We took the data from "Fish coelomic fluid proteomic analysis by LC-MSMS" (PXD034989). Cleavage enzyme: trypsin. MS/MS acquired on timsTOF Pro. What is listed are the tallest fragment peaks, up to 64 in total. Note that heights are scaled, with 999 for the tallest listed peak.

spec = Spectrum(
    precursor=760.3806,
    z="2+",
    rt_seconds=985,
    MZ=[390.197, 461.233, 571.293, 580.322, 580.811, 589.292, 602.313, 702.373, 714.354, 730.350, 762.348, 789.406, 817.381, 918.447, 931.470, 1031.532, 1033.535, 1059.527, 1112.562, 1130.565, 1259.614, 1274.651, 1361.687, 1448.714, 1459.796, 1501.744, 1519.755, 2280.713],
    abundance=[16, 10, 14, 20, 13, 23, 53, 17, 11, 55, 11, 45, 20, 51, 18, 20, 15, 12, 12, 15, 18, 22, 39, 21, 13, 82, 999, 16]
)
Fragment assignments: 390.20: y3 +ENK, 461.23: y4 +A, 589.29: y5 +Q, 702.37: y6 +I, 789.41: y7 +S, 918.45: y8 +E, 1031.53: y9 +L, 580.32: y10++ +K, 1274.65: y11 +D, 1361.69: y12 +S, 1448.71: y13 +S, 602.31: b6, 931.47: b9 +ESI, 1059.53: b10 +Q, 1130.57: b11 +A, 1259.61: b12 +E, 1112.56: b11-H2O, 1519.76: p
Best match: ASSDKLESIQAENK
Confidence in the match: firm, 99%
PTMs: none
Theoretical neutral mass: 1518.7526 Da
Intensity explained: 85%